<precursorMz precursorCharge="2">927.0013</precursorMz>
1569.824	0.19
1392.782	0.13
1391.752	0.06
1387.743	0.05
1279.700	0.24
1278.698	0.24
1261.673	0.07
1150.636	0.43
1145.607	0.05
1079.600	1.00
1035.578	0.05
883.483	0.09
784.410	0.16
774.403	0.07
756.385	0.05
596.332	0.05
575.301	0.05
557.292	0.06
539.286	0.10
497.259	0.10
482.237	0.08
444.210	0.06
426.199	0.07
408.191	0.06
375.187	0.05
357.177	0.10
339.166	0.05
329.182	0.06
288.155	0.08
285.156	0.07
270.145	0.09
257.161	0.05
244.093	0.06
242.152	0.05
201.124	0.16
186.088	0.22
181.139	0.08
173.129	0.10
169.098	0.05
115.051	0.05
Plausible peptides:
- SLSSSLQAPVVSTVGMQR[+6.0201] (99%)
PTMs: a heavy SILAC label on R18
Chemical formula: C71[13C]6H135N23O27S
Monoisotopic mass: 1851.9820 Da
Matched intensity: 73%
Bond coverage: 11 of 17
Stretches of unproven order: S1-L2, S5-L6, P9-V10, S12-T13, G15-Q17
Matched peaks:
1569.824	0.19 ?
1392.782	0.13 ?
1391.752	0.06 ?
1387.743	0.05 ?
1279.700	0.24 y12 M+1
1278.698	0.24 y12
1261.673	0.07 y12-NH3
1150.636	0.43 y11
1145.607	0.05 ?
1079.600	1.00 y10
1035.578	0.05 ?
883.483	0.09 y8
784.410	0.16 y7
774.403	0.07 b8
756.385	0.05 b8-H2O
596.332	0.05 y5
575.301	0.05 b6
557.292	0.06 b6-H2O
539.286	0.10 ?
497.259	0.10 y4
482.237	0.08 ?
444.210	0.06 b5-H2O
426.199	0.07 ?
408.191	0.06 ?
375.187	0.05 b4
357.177	0.10 b4-H2O
339.166	0.05 ?
329.182	0.06 internal SLQ
288.155	0.08 b3
285.156	0.07 ?
270.145	0.09 b3-H2O
257.161	0.05 ?
244.093	0.06 ?
242.152	0.05 internal LQ
201.124	0.16 b2
186.088	0.22 ?
181.139	0.08 y1
173.129	0.10 a2
169.098	0.05 internal AP
115.051	0.05 ?

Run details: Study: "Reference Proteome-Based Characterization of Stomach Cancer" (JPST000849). Sample from Homo sapiens. The sample: strain: MKN-74; material: cells; health: stomach cancer; fraction: fraction 7. Digestion was done with trypsin. Mass spectrometer: Q Exactive. Fragmentation method: HCD.